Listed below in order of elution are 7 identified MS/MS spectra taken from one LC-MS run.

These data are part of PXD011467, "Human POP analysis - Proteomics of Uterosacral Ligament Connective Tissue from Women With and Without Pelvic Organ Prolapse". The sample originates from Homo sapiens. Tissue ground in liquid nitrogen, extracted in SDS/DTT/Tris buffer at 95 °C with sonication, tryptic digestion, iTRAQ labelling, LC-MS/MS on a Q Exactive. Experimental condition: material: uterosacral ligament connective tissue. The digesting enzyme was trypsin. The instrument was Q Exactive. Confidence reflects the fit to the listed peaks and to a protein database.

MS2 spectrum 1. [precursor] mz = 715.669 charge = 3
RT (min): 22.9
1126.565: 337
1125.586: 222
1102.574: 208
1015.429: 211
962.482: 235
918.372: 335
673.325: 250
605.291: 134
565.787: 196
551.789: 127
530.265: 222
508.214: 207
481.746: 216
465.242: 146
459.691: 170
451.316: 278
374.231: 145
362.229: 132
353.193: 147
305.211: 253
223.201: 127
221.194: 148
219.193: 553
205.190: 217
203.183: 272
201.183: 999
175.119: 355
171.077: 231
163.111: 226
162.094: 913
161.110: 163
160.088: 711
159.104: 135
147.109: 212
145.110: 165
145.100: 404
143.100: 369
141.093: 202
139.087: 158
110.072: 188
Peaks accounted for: 175.119 [y1], 918.372 [y7], 459.691 [y7++], 1015.429 [y8], 508.214 [y8++], 353.193 [b3++], 962.482 [b6], 481.746 [b6++], 530.265 [b7++], 565.787 [b8++], 110.072 [imm. H], 305.211 [whole tag]
Possible peptides: {"[+304.2054]-ERDEAGPAPPC[+57.0215]MMHSR": 0.90}

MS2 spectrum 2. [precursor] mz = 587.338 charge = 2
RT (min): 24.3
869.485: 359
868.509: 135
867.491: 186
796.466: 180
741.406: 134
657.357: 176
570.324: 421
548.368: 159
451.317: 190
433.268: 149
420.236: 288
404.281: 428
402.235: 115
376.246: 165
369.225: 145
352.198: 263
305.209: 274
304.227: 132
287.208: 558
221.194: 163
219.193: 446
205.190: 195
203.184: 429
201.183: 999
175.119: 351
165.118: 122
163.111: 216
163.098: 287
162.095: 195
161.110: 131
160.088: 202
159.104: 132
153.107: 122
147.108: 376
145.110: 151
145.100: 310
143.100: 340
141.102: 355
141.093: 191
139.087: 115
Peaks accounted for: 175.119 [y1], 369.225 [y3], 741.406 [y7], 433.268 [b1], 352.198 [y3-NH3]
Possible peptides: {"[+304.2054]-QMAGLPPR": 0.90}

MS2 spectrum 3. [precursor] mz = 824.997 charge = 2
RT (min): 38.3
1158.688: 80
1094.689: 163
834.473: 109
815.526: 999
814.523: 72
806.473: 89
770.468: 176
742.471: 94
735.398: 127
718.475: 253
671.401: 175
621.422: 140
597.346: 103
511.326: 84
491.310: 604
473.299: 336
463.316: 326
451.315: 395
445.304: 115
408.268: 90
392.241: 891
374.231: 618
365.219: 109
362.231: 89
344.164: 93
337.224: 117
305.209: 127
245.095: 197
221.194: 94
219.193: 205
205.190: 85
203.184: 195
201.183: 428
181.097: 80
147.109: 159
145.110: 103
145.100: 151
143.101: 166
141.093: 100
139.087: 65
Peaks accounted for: 451.315 [y1], 621.422 [y3], 718.475 [y4], 815.526 [y5], 408.268 [y5++], 1158.688 [y8], 392.241 [b1], 491.310 [b2], 735.398 [b4], 834.473 [b5], 1094.689 [y8-CH4SO], 473.299 [b2-H2O], 671.401 [b4-CH4SO], 770.468 [b5-CH4SO], 463.316 [a2], 806.473 [a5], 245.095 [int PM[+15.9949]], 344.164 [int VPM[+15.9949]], 365.219 [int PPGI], 305.209 [whole tag]
Possible peptides: {"[+304.2054]-SVPM[+15.9949]VPPGIK[+304.2054]": 0.99}

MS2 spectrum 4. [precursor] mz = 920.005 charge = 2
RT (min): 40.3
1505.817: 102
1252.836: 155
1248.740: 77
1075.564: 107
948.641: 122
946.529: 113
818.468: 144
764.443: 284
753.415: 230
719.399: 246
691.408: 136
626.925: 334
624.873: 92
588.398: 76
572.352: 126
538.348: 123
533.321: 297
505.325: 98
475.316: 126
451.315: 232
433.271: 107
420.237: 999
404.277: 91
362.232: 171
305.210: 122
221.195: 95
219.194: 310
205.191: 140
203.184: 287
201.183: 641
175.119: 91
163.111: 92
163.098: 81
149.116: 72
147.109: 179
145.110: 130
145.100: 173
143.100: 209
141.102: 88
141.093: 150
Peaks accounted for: 451.315 [y1], 538.348 [y2], 764.443 [y4], 420.237 [b1], 533.321 [b2], 719.399 [b3], 818.468 [b4], 946.529 [b5], 1075.564 [b6], 505.325 [a2], 691.408 [a3], 305.210 [whole tag]
Possible peptides: {"[+304.2054]-DIWVQEPESK[+304.2054]": 0.99}

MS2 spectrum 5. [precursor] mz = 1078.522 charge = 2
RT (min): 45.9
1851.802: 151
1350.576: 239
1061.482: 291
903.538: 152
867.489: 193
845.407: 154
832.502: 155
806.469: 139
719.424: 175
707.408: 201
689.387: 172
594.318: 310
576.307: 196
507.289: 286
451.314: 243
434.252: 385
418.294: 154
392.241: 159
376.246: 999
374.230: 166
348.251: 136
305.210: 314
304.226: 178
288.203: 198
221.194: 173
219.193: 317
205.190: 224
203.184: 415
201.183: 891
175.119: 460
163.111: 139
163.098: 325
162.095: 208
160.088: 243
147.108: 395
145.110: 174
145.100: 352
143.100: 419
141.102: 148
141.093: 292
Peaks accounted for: 175.119 [y1], 288.203 [y2], 845.407 [y7], 1061.482 [y9], 1350.576 [y12], 376.246 [b1], 507.289 [b2], 594.318 [b3], 707.408 [b4], 806.469 [b5], 576.307 [b3-H2O], 689.387 [b4-H2O], 1851.802 [b15-NH3], 348.251 [a1], 305.210 [whole tag]
Possible peptides: {"[+304.2054]-AMSLVSSDSEGEQNELR": 0.99}

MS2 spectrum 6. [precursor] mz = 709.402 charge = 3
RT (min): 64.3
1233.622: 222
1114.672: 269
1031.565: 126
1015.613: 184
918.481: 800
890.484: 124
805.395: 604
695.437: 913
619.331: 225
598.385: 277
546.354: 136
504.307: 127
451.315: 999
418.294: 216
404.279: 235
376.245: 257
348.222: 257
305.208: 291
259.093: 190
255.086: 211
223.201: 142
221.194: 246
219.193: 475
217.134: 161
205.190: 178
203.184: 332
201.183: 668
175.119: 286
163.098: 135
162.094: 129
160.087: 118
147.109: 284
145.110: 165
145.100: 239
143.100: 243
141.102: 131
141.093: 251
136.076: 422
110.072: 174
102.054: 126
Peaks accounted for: 451.315 [y1], 598.385 [y2], 695.437 [y3], 348.222 [y3++], 376.245 [b1], 504.307 [b2], 619.331 [b3], 805.395 [b5], 918.481 [b6], 1031.565 [b7], 1233.622 [b9], 890.484 [a6], 102.054 [imm. E]
Possible peptides: {"[+304.2054]-AQDEGLLSDVVPFK[+304.2054]": 0.99}

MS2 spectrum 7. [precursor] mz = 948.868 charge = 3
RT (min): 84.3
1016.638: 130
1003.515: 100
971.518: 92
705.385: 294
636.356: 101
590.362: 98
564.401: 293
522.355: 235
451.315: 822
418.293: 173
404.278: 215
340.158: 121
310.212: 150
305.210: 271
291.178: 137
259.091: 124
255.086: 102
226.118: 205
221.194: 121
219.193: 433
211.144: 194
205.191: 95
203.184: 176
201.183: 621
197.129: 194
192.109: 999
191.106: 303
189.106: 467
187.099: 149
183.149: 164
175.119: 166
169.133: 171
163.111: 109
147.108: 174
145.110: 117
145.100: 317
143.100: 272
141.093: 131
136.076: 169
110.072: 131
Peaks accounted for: 451.315 [y1], 522.355 [y2], 590.362 [b2], 705.385 [b3], 1003.515 [b6]
Possible peptides: {"[+304.2054]-WVDPNSPVLLEDPVLC[+57.0215]ALAK[+304.2054]": 0.90}